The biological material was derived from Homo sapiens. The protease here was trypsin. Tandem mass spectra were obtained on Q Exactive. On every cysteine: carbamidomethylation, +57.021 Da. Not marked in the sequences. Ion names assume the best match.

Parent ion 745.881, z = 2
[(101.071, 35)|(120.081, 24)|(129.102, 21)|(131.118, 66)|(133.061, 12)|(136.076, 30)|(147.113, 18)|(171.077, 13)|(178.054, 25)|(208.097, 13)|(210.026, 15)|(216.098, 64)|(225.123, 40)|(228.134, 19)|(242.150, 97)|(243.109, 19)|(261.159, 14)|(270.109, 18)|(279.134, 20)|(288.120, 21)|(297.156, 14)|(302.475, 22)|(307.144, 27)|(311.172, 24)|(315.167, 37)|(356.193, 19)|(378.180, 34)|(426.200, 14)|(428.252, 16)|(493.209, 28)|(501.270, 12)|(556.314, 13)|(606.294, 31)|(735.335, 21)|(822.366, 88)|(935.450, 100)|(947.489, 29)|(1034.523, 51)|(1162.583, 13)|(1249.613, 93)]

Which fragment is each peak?
147.113: y1 +K, 307.144: y2 +C, 378.180: y3 +A, 493.209: y4 +D, 606.294: y5 +L, 735.335: y6 +E, 822.366: y7 +S, 935.450: y8 +I, 1034.523: y9 +V, 1162.583: y10 +Q, 1249.613: y11 +S, 242.150: b2 +LQ, 556.314: b5 +SQV, 129.102: y1-H2O, 225.123: b2-NH3, 311.172: b3-H2O, 216.098: int. QS, 228.134: int. QV, 297.156: int. SQV-H2O, 315.167: int. SQV, 428.252: int. SQVI, 101.071: immonium Q

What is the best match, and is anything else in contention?
LQSQVISELDACK, almost certain, 99%

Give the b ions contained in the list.
b2 and b5.

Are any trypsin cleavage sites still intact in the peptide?
The peptide contains none.

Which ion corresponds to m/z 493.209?
The peak at m/z 493.209 belongs to y4, i.e. the last 4 residues (DACK), charge 1+.

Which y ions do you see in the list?
y1, y2, y3, y4, y5, y6, y7, y8, y9, y10 and y11.